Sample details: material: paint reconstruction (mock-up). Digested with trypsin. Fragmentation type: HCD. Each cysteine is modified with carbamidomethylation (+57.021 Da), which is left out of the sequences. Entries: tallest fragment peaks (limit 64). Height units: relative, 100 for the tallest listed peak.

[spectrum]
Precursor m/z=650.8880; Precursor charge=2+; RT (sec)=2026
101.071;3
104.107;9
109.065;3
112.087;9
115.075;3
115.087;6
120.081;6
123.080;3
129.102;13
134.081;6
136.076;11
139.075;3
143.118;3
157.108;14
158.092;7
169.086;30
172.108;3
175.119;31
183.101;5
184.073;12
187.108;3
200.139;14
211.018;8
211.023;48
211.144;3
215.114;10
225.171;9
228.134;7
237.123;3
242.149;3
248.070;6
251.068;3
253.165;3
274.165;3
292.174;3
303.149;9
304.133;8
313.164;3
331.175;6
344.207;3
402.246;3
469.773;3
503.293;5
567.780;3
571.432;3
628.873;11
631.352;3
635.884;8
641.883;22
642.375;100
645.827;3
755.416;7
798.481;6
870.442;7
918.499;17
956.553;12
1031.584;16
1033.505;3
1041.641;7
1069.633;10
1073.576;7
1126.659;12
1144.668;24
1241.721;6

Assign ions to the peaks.
175.119: y1, 402.246: y4, 503.293: y5, 631.352: y6, 918.499: y9, 1031.584: y10, 1144.668: y11, 798.481: b7, 956.553: b9, 1069.633: b10, 1126.659: b11, 157.108: y1-H2O, 158.092: y1-NH3, 215.114: y2-NH3, 253.165: b2-NH3, 469.773: b9-H2O++, 1041.641: a10, 641.883: parent-H2O++, 642.375: parent-NH3++, 228.134: int GIG, 242.149: int LQ, 101.071: Imm-Q, 112.087: Imm-R-NH3

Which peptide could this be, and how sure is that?
1. RLISSLQTGIGR (0.99)